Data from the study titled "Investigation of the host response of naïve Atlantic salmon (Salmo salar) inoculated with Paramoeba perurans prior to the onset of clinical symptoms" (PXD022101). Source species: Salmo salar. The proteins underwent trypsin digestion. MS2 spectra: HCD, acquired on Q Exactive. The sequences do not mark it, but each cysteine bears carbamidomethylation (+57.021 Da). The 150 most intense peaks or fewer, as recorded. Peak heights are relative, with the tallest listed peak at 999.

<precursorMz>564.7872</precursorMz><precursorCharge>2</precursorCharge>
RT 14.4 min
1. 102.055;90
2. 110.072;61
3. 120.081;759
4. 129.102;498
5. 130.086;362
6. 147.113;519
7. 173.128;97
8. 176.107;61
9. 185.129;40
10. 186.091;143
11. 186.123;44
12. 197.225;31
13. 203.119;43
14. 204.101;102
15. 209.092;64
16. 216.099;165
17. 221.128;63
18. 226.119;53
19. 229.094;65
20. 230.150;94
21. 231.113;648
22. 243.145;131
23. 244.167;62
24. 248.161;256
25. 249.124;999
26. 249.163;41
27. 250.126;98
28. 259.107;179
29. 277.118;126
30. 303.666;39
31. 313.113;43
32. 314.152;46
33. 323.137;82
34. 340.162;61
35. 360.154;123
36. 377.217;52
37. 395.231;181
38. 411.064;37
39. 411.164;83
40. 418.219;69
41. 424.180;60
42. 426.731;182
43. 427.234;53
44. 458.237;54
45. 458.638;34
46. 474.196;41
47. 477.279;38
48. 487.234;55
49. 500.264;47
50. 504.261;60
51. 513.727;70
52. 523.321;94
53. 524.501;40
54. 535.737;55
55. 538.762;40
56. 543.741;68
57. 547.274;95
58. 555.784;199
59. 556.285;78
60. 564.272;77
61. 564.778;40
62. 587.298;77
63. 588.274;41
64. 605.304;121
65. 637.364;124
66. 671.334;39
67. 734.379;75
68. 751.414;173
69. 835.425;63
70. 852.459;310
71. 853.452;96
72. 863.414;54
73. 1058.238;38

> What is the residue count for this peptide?
9 residues in total.

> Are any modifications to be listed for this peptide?
Nope.

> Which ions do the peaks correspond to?
102.055 (a1); 120.081 (immonium F); 129.102 (y1-H2O); 130.086 (y1-NH3); 147.113 (y1); 216.099 (int(TN)); 229.094 (int(NN)); 230.150 (y2-H2O); 243.145 (int(NK)); 248.161 (y2); 249.124 (a2); 249.163 (y2 iso1); 250.126 (a2 iso1); 259.107 (b2-H2O); 277.118 (b2); 360.154 (b3-H2O); 377.217 (y3-H2O); 395.231 (y3); 418.219 (y7-NH3 2+); 426.731 (y7 2+); 427.234 (y7 2+ iso1); 458.237 (int(TNNK)); 474.196 (b4-H2O); 500.264 (y8 2+); 523.321 (y4); 555.784 (p-H2O 2+); 556.285 (p-H2O 2+ iso1); 637.364 (y5); 734.379 (y6-NH3); 751.414 (y6); 835.425 (y7-NH3); 852.459 (y7); 863.414 (b7-H2O)

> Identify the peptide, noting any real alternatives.
EFTNNKFTK
Reliability: 0.99

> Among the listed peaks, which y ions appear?
y1, y2, y3, y4, y5, y6, y7 and y8.

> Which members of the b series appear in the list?
b2.